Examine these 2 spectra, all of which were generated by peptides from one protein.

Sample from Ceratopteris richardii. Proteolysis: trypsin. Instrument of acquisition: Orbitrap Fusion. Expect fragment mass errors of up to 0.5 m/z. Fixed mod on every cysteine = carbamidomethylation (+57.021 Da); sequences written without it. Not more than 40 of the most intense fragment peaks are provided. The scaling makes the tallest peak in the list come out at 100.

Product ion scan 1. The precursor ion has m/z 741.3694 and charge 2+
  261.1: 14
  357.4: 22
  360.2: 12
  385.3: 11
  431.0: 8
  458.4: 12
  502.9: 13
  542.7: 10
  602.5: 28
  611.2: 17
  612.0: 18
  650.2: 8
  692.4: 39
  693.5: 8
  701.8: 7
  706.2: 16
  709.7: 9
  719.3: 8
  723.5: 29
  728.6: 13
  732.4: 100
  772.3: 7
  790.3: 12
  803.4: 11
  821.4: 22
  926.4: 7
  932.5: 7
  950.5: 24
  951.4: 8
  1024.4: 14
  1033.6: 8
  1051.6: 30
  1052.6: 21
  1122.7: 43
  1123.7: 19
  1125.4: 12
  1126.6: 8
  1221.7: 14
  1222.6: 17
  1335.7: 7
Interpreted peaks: {"261.1": "b2", "357.4": "y3", "360.2": "b3", "431.0": "b4", "458.4": "y4", "602.5": "y11-H2O++", "692.4": "y6", "693.5": "y6 iso1", "732.4": "precursor-H2O++", "772.3": "b7-H2O", "790.3": "b7", "803.4": "y7-H2O", "821.4": "y7", "932.5": "y8-H2O", "950.5": "y8", "951.4": "y8 iso1", "1024.4": "b9", "1033.6": "y9-H2O", "1051.6": "y9", "1052.6": "y9 iso1", "1122.7": "y10", "1123.7": "y10 iso1", "1125.4": "b10", "1126.6": "b10 iso1", "1221.7": "y11", "1222.6": "b11", "1335.7": "b12"}
Possible peptides: {"MEVATEEPHTPIK": "99%"}

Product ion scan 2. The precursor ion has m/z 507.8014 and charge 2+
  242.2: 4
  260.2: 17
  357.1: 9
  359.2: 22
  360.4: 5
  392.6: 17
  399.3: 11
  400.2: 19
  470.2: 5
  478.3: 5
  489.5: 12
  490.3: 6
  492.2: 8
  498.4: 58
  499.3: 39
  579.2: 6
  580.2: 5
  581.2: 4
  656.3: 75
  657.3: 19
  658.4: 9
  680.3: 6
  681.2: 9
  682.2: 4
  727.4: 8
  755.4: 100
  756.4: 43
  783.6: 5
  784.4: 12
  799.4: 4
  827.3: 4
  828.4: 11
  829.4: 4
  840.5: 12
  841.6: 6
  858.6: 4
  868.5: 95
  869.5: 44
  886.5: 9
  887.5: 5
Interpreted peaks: {"242.2": "y2-H2O", "260.2": "y2", "357.1": "b3", "359.2": "y3", "360.4": "y3 iso1", "470.2": "b4", "498.4": "precursor-H2O++", "656.3": "b6", "657.3": "b6 iso1", "658.4": "y6", "727.4": "a7", "755.4": "b7", "756.4": "b7 iso1", "840.5": "y8-H2O or a8", "858.6": "y8", "868.5": "b8", "869.5": "b8 iso1"}
Possible peptides: {"RAEIGEVLK": "99%"}

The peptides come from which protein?
inorganic diphosphatase (KP509_30G003600, A0A8T2R073).

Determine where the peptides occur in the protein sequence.
MEVATEEPHTPIK (114-126), RAEIGEVLK (181-189).

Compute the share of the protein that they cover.
22 of the 295 residues, or 7%.